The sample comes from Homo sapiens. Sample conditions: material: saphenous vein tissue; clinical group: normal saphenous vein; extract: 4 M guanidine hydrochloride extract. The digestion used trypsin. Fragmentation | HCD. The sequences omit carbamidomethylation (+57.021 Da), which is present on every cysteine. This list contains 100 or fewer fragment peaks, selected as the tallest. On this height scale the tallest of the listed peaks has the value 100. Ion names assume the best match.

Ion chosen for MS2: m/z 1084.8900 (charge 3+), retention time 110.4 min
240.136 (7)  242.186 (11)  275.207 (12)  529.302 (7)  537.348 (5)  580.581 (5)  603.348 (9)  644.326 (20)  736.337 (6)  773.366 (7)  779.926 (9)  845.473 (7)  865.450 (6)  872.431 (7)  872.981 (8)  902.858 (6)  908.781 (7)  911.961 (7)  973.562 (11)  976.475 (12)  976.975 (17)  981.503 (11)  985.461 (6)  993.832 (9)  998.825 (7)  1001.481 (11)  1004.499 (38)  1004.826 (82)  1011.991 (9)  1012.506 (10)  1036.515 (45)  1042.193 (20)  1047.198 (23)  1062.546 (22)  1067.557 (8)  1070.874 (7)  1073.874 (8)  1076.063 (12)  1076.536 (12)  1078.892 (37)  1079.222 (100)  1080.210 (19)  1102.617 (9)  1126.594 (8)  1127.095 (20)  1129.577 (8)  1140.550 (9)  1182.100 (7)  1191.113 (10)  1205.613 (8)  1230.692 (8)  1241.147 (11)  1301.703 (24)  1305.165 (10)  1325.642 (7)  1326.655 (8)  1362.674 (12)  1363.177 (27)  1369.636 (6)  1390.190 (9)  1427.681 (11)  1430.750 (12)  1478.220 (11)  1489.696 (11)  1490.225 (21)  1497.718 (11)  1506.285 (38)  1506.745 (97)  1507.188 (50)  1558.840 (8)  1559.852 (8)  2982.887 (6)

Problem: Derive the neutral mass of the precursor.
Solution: Mass (neutral) 3251.648 Da, computed as (m/z − 1.00728) × 3.

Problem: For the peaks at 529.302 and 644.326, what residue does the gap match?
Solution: The gap comes to 115.024. The residue that fits is aspartate (D), residue mass 115.027.

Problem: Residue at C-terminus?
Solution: The residue is lysine (K).

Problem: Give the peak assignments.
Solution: 275.207 [y2 +KK], 603.348 [y5 +QAE], 845.473 [y7 +LE], 973.562 [y8 +K], 1102.617 [y9 +E], 1301.703 [y11 +AQ], 1430.750 [y12 +E], 1558.840 [y13 +K], 779.926 [y13++], 872.981 [y15++ +SV], 1062.546 [y18++ +YSE], 1126.594 [y19++ +K], 1191.113 [y20++ +E], 1305.165 [y22++ +EV], 1362.674 [y23++ +D], 1004.499 [y26+++ +GTE], 1047.198 [y27+++ +K], 242.186 [b2 +LK], 529.302 [b5 +GTE], 644.326 [b6 +D], 773.366 [b7 +E], 872.431 [b8 +V], 1001.481 [b9 +E], 1129.577 [b10 +K], 911.961 [b16++], 976.475 [b17++ +E], 1011.991 [b18++ +A], 1140.550 [b20++ +QE], 1325.642 [b23++ +KLE], 1182.100 [y20-H2O++], 1497.718 [y26-NH3++], 1078.892 [parent-H2O+++], 1079.222 [parent-NH3+++], 976.975 [b17++ iso1], 1004.826 [y26+++ iso1], 1127.095 [y19++ iso1], 1363.177 [y23++ iso1], 1559.852 [y13 iso1]

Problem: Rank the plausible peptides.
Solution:
* LKGTEDEVEKYSESVKEAQEKLEQAEKK | high